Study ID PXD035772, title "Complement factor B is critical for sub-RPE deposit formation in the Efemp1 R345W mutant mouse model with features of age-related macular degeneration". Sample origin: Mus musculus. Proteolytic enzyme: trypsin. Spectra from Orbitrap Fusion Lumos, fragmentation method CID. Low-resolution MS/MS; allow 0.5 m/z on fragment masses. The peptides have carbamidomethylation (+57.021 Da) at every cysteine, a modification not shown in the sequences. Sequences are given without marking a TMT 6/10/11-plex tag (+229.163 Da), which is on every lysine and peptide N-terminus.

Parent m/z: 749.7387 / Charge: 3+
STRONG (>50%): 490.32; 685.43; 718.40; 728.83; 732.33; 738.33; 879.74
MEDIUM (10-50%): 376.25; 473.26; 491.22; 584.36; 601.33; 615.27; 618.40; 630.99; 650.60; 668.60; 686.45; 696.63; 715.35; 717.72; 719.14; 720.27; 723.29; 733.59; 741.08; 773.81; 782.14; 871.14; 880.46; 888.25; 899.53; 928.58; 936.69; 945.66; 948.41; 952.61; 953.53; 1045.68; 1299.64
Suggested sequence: IIQTPGLW[+31.9898]ESENQNK (85%); alternatively other (15%)
PTMs: dioxidation on W8; Molecular formula: C93[13C]8H161N23[15N]2O32; Calculated monoisotopic mass: 2246.1949 Da; Matched intensity: 55%; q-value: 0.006; From protein: Ras-related protein Rab-18 (Rab18, P35293); Location: 169-183; Observed mass: 2246.194 Da; Order not shown by the fragments: I1-Q3, G6-L7, W8-E9, S10-E11
Fragment ions: 376.25 y1 | 473.26 y2-17 | 490.32 y2 | 584.36 b3 | 601.33 y3-17 | 618.40 y3 | 650.60 b9^2 | 685.43 b4 | 686.45 b4+i | 715.35 y4-17 | 732.33 y4 | 733.59 y10^2 | 782.14 y11^2 | 879.74 b13^2 | 936.69 b14^2 | 948.41 y6 | 952.61 b7 | 1299.64 b9